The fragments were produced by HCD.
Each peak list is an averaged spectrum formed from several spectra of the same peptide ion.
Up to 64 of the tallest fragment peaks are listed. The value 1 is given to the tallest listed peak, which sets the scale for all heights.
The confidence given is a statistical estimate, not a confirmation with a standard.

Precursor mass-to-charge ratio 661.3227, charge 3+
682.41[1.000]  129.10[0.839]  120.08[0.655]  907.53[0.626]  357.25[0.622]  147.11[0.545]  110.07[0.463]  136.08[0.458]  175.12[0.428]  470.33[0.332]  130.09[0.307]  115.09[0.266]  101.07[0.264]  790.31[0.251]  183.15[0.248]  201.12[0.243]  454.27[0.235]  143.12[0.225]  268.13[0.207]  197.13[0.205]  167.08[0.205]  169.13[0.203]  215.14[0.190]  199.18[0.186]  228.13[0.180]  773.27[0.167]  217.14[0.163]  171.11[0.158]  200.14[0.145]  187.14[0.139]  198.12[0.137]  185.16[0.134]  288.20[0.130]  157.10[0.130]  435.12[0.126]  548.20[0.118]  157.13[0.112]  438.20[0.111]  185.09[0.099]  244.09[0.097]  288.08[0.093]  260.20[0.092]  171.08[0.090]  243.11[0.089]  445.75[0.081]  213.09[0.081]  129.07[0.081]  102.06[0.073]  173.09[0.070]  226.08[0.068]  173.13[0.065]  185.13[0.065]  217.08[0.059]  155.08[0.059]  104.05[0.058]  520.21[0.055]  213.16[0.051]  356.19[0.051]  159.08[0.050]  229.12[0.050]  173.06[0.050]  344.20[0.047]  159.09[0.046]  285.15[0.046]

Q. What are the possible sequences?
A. N(deam)GDM(ox)LNQPSTPQPDIPLK [very high]

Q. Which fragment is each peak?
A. 101.07: Imm-Q, 104.05: Imm-M, 129.10: y1-H2O, 130.09: y1-NH3, 147.11: y1, 173.06: b2, 260.20: y2, 288.08: b3, 356.19: int LNQ, 357.25: y3, 435.12: b4, 438.20: int PQPD, 445.75: y8-NH3 2+, 454.27: y8 2+, 470.33: y4, 520.21: a5, 548.20: b5, 682.41: y6, 773.27: b7-NH3, 790.31: b7, 907.53: y8

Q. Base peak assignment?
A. Peak at m/z 682.41, assigned y6: the last 6 residues (PDIPLK), charge 1+.

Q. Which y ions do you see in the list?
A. y1, y2, y3, y4, y6 and y8.

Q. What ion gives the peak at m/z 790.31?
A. m/z 790.31, ion b7, the first 7 residues (NGDMLNQ), charge 1+.

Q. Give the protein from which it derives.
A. Uncharacterized protein YhhA (yhhA, P0ADX7), residues 125 to 142.